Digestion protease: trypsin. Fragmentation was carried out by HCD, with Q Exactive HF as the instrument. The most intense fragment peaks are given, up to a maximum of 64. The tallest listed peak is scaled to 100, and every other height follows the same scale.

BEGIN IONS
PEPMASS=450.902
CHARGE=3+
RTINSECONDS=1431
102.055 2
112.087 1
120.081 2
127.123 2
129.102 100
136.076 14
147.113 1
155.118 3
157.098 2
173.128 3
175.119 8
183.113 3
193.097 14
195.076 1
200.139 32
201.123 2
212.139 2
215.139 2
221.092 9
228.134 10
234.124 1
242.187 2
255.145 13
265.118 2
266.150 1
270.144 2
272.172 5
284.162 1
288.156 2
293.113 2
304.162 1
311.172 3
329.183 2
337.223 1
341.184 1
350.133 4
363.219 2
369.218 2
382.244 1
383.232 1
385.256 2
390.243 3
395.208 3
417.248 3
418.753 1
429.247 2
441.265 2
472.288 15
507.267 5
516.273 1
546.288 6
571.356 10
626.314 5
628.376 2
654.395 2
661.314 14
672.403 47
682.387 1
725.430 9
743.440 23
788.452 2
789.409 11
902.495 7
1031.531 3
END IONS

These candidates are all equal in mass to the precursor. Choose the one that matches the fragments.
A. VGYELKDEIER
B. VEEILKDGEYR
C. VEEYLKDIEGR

(A)

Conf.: 99%
Fragment matches: 102.055 (imm(E)) | 112.087 (imm(R-NH3)) | 129.102 (a2) | 136.076 (imm(Y)) | 157.098 (b2) | 175.119 (y1) | 193.097 (GY-CO internal) | 221.092 (GY internal) | 242.187 (LK internal) | 265.118 (YE-CO internal) | 293.113 (YE internal) | 304.162 (y2) | 350.133 (GYE internal) | 395.208 (y6++) | 417.248 (y3) | 507.267 (y8-H2O++) | 516.273 (y8++) | 546.288 (y4) | 626.314 (y10++) | 661.314 (y5) | 789.409 (y6) | 902.495 (y7) | 1031.531 (y8)